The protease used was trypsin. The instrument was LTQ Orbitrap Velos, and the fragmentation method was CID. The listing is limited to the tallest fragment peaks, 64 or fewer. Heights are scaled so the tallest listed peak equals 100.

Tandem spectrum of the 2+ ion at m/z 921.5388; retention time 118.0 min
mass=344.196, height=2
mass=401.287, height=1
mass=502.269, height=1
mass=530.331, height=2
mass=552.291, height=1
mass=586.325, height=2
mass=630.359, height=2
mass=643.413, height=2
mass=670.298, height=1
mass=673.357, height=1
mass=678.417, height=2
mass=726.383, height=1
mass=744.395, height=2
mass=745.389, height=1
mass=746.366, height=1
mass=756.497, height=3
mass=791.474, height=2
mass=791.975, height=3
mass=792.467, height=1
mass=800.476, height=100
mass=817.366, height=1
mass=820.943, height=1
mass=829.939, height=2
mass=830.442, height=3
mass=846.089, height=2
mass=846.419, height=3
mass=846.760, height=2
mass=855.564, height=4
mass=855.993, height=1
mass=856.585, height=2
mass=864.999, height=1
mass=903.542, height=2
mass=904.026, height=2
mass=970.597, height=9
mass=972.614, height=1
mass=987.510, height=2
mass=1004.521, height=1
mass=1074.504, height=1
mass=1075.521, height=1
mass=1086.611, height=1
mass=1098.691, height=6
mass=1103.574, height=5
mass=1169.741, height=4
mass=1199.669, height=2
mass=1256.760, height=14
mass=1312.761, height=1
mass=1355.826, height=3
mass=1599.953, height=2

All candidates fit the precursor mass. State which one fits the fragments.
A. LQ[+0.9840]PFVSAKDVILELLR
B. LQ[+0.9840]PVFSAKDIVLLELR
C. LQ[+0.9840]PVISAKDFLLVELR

A. A count of matched b and y ions gives 19 for A, 16 for B and 3 for C.

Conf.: secure, 99%
Peak labels:
  800.476 y14++
  1256.760 y11
  970.597 y8
  1098.691 y9
  855.564 y7
  756.497 y6
  1355.826 y12
  791.975 y14-H2O++ M+1
  643.413 y5
  586.325 b5
  791.474 y14-H2O++
  530.331 y4
  678.417 y12++
  630.359 internal PFVSAK
  987.510 b9
  1599.953 y14
  744.395 b7
  1199.669 b11
  344.196 internal PFV
  401.287 y3
  855.993 y15-H2O++
  864.999 y15++
  502.269 internal PFVSA
  726.383 b7-H2O
  673.357 b6
  1312.761 b12